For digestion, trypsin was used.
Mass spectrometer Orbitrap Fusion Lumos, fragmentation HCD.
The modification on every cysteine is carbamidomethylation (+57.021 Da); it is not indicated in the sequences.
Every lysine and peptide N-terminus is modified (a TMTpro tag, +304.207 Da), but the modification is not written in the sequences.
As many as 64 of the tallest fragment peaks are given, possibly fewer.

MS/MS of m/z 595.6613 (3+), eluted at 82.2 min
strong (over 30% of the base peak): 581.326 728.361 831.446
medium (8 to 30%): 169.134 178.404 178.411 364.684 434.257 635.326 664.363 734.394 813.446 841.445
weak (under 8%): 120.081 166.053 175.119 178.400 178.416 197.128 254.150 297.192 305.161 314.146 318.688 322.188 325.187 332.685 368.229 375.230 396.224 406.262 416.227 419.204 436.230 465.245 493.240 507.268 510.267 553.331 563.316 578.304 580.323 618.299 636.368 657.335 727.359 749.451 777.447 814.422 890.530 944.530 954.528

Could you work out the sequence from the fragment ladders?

Precursor m/z 595.6613 at 3+ works out to 1783.962 Da neutral mass.

y series | from C-terminus | start H2O + H+ (19.018):
y1 175.119: +156.101 = R
y2 322.188: +147.069 = F
y3 436.230: +114.042 = N
y4 507.268: +71.038 = A
y5 578.304: +71.036 = A
y6 635.326: +57.022 = G
y7 734.394: +99.068 = V
y8 831.446: +97.052 = P
y9 944.530: +113.084 = L/I
Subtract the last y ion from the whole peptide (MH+): 840.44 = an open gap

b series from the N-terminal end, starting value H+ (1.007):
b1 434.257: +433.250 = E with the terminal +304.21
b2 581.326: +147.069 = F
b3 728.361: +147.035 = M(+15.99)
b4 841.445: +113.084 = L/I
b5 954.528: +113.083 = L/I

So the match is EFM(+15.99)ILPVGAANFR, and its mass works out to 1783.962 Da. The masses do not tell L from I, so that choice is not read from the ladders.

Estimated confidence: 99%
Peaks accounted for:
175.119: y1
322.188: y2
436.230: y3
507.268: y4
578.304: y5
635.326: y6
734.394: y7
831.446: y8
416.227: y8++
944.530: y9
434.257: b1
581.326: b2
728.361: b3
841.445: b4
954.528: b5
305.161: y2-NH3
419.204: y3-NH3
618.299: y6-NH3
814.422: y8-NH3
563.316: b2-H2O
664.363: b3-CH4SO
777.447: b4-CH4SO
890.530: b5-CH4SO
406.262: a1
553.331: a2
813.446: a4
169.134: PV-CO internal
197.128: PV internal
254.150: PVG internal
314.146: GAAN internal
325.187: PVGA internal
396.224: PVGAA internal
510.267: PVGAAN internal
120.081: imm. F